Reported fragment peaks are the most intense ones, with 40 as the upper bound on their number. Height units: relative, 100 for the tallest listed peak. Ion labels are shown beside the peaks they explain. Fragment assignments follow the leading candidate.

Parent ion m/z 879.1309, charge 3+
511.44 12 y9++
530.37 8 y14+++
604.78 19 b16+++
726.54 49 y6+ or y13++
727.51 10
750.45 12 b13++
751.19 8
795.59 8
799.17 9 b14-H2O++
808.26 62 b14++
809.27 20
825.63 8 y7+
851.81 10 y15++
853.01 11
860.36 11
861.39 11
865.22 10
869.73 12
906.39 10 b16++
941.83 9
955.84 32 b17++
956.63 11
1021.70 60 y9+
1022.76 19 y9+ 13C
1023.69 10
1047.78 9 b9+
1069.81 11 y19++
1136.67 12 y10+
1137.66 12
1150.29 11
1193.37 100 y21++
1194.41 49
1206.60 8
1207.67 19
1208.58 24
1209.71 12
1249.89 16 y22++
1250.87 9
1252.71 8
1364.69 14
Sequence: HISC[Carbamidomethyl]PLLILHAEDDPVVPFHLGR
Match probability: 90%
Next best: none
Mods: carbamidomethylation on C4; Elemental formula: C120H187N33O32S; Monoisotopic mass: 2634.3741 Da; Error: -1.2 ppm; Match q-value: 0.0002; Residues the ladder does not order: S3-C4, P5-I8, H10-D13, P15-V16, P18-R23

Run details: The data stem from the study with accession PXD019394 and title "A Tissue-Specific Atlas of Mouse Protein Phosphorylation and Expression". Sample organism: Mus musculus. Enzyme: trypsin. Peptides were fragmented with CID and the spectra were recorded on LTQ Orbitrap. Expect fragment mass errors of up to 0.5 m/z.